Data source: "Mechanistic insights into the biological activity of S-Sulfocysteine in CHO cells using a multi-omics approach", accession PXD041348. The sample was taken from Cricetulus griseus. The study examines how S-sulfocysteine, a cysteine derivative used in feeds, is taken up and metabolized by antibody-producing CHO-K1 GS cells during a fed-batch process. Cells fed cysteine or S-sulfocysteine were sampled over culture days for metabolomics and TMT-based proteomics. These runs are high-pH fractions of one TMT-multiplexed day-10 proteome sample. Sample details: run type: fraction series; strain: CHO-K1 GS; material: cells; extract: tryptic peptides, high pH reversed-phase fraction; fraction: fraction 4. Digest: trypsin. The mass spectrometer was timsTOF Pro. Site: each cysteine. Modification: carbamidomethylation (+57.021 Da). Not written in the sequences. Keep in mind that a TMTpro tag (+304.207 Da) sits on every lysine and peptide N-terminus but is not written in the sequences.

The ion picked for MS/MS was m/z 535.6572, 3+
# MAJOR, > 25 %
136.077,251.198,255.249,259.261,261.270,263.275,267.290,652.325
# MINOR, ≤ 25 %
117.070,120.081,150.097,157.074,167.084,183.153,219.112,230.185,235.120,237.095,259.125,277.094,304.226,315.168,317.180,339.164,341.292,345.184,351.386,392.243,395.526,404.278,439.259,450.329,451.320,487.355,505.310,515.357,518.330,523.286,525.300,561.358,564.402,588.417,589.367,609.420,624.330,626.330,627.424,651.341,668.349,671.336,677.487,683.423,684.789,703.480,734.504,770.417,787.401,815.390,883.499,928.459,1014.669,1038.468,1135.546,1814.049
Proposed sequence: SMEYILLK, 0.99
Modifications: only the fixed ones
Mass error: -0.4 ppm
Cleavages seen: 7 of 7
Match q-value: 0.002
Cleavage: one end was not made by the enzyme
Labelled peaks: 451.32 y1, 564.40 y2, 677.49 y3, 392.24 b1, 523.29 b2, 652.33 b3, 815.39 b4, 928.46 b5, 624.33 a3, 136.08 imm(Y)